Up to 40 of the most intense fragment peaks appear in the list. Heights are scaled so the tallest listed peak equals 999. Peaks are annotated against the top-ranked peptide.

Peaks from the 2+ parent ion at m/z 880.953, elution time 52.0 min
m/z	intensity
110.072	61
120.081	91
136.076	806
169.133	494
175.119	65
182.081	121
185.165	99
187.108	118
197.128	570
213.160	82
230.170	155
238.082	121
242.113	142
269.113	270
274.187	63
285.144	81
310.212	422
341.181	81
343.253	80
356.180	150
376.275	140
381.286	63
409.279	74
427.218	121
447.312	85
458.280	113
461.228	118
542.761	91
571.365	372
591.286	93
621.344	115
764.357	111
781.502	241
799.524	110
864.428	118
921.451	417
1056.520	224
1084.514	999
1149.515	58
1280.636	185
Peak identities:
Imm-Y	136.076
y1	182.081
tag ion	230.170
y2	269.113
PVL internal	310.212
b1	343.253
PVLV internal	409.279
b3	621.344
b5	864.428
b6	921.451
a7	1056.520
b7	1084.514
b9	1280.636
Peptide: (tmt)-IYDQDGYPVLVSY
Probability correct: 0.99
Mods: a TMT 6/10/11-plex tag on the N-terminus | Elemental formula: C80[13C]4H122N15[15N]O25 | Monoisotopic mass: 1759.8872 Da | Cleavages seen: 8 of 12 | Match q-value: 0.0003 | Protein's organism: Oceanidesulfovibrio marinus | Observed mass: 1759.891 Da | Termini: one end was not made by the enzyme

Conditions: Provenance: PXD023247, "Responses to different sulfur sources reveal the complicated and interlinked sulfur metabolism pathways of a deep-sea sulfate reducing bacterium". Origin (species): Oceanidesulfovibrio marinus. Sample details: run type: fraction series; strain: CS1; material: cells. enzyme=trypsin. The instrument was Q Exactive Plus, and the fragmentation method was HCD.